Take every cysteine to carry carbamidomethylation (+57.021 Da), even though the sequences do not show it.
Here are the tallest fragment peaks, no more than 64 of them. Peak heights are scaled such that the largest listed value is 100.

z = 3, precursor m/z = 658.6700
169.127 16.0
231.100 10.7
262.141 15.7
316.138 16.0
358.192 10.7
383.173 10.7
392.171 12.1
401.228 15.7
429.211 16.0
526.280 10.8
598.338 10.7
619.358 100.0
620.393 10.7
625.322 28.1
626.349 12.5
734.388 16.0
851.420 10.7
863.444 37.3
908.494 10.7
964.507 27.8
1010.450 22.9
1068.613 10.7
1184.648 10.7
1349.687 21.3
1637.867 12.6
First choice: EEGLPVPELFEDPLFSR, probability 0.90
Mods: none
Molecular formula: C91H136N20O29
Monoisotopic mass: 1972.9782 Da
Bonds covered: 5 of 16
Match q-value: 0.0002
Neutral mass: 1972.988 Da
Order not fixed by the main ion series: E1-V6, P7-E8, F10-E11, P13-R17
Explained peaks:
169.127 16.0 n/a
231.100 10.7 a2
262.141 15.7 n/a
316.138 16.0 n/a
358.192 10.7 n/a
383.173 10.7 n/a
392.171 12.1 n/a
401.228 15.7 n/a
429.211 16.0 n/a
526.280 10.8 n/a
598.338 10.7 n/a
619.358 100.0 y5
620.393 10.7 n/a
625.322 28.1 b6
626.349 12.5 n/a
734.388 16.0 y6
851.420 10.7 b8
863.444 37.3 n/a
908.494 10.7 n/a
964.507 27.8 b9
1010.450 22.9 n/a
1068.613 10.7 n/a
1184.648 10.7 n/a
1349.687 21.3 y11
1637.867 12.6 n/a

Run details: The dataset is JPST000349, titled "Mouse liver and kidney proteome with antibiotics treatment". Taxon: Mus musculus. Digestion of the proteins employed trypsin. Analysis was carried out on TripleTOF 5600.